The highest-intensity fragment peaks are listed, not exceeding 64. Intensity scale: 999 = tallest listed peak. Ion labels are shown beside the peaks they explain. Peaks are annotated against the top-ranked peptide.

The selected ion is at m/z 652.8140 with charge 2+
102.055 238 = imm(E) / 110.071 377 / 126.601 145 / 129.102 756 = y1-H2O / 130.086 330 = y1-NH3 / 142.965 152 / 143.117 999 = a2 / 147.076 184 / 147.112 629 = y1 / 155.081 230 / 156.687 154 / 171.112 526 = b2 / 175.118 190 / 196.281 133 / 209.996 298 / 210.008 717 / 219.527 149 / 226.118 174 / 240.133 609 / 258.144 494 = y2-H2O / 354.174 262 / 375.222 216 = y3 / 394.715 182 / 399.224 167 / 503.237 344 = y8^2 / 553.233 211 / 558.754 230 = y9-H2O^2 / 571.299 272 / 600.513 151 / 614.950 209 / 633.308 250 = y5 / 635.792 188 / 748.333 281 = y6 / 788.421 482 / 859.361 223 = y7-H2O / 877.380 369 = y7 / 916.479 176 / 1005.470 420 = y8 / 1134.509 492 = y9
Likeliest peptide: AVEKEDEEVEK, 99%
Chemical formula: C54H89N13O24
Mass error: -0.7 ppm
Cleavages seen: 7 of 10
Observed mass: 1303.613 Da
Residues whose order the peaks leave open: A1-V2, V9-E10

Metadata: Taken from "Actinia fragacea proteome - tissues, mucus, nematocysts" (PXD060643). The biological source of the sample is Actinia fragacea. Recorded for this sample: extract: SDT buffer protein extract, trypsin digest. The protein sample was treated with trypsin for digestion. Instrument used: Q Exactive HF.